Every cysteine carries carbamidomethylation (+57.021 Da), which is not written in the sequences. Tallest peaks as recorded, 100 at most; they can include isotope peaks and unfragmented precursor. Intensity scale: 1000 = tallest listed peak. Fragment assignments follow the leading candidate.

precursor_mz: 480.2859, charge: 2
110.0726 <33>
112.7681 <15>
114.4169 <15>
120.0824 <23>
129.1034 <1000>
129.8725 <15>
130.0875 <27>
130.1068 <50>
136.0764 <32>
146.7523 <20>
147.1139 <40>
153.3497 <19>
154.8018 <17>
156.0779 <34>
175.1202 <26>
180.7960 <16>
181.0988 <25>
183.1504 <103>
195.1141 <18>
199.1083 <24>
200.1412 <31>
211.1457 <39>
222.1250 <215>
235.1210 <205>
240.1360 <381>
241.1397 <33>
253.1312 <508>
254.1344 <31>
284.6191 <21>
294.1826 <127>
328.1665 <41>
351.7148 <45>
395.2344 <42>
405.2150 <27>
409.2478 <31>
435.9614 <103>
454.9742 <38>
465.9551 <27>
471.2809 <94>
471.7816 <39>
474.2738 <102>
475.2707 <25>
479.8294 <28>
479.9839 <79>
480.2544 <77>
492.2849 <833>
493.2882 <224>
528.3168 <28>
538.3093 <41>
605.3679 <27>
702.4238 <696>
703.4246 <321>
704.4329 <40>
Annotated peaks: 147.1139 y1+, 294.1826 y2+, 395.2344 y3+, 492.2849 y4+, 605.3679 y5+, 702.4238 y6+, 351.7148 y6++, 129.1034 y1-H2O+, 130.0875 y1-NH3+, 474.2738 y4-H2O+, 240.1360 b2-H2O+, 471.2809 prec-H2O++, 181.0988 PT-H2O internal, 183.1504 PL-CO internal, 199.1083 PT internal, 211.1457 PL internal, 409.2478 PLPT internal, 120.0824 immonium F, 130.1068 y1-H2O+ isotope, 241.1397 b2-H2O+ isotope, 471.7816 prec-H2O++ isotope, 493.2882 y4+ isotope, 703.4246 y6+ isotope, 704.4329 y6+ 2nd isotope
Proposed peptide: EKPLPTFK
Conf.: 99%
Modifications: none; Molecular formula: C46H74N10O12; Theoretical neutral mass: 958.5488 Da; Mass error: +8.8 ppm; Share of listed intensity explained: 71%; Bond coverage: 6 of 7; Measured neutral mass: 958.557 Da

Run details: Source species: Homo sapiens. Digest: trypsin. Tandem mass spectra were obtained by HCD.